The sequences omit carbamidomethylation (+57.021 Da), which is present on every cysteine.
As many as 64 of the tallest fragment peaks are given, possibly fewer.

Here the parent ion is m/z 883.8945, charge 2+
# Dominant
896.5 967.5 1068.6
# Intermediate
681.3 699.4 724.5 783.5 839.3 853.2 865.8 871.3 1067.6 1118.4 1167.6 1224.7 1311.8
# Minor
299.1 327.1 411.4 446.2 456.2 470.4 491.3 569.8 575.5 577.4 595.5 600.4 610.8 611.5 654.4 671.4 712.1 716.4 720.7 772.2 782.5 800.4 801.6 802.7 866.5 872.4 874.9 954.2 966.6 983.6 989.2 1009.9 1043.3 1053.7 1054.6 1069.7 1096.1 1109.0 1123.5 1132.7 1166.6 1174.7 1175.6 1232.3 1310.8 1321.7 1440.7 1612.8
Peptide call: YYESGVTAGDFMGAYK[Label:13C(6)15N(2)], firm
Molecular formula: C74[13C]6H111N15[15N]2O26S
Monoisotopic mass: 1765.7749 Da
Error: -0.2 ppm
Intensity explained: 57%
Bond coverage: 12 of 15
Protein: UPF0223 protein NWMN_0963 (NWMN_0963, A6QFV3)
Location: 29-44
Species: Staphylococcus aureus
Measured neutral mass: 1765.774 Da
Order taken from the database: G9-D10, G13-Y15
Fragment matches:
| m/z | ion |
|---|---|
| 299.1 | a2+ |
| 327.1 | b2+ |
| 446.2 | y4+ |
| 456.2 | b3+ |
| 577.4 | y5+ |
| 600.4 | b5+ |
| 671.4 | a6+ |
| 681.3 | b6-H2O+ |
| 699.4 | b6+ |
| 724.5 | y6+ |
| 782.5 | b7-H2O+ |
| 800.4 | b7+ |
| 802.7 | y15++ |
| 871.3 | b8+ |
| 874.9 | prec-H2O++ |
| 896.5 | y8+ |
| 967.5 | y9+ |
| 1068.6 | y10+ |
| 1069.7 | y10+ M+1 |
| 1167.6 | y11+ |
| 1224.7 | y12+ |
| 1311.8 | y13+ |
| 1321.7 | b12+ |
| 1440.7 | y14+ |
| 1612.8 | b15+ |

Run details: The biological source of the sample is Staphylococcus aureus subsp. aureus str. Newman. Sample conditions: strain: Newman; material: cells; medium: chemically defined medium without methionine; treatment: methionine addition after methionine deprivation; dose: 10 mM methionine. Protein digestion was performed with trypsin. Fragment tolerance: 0.5 m/z.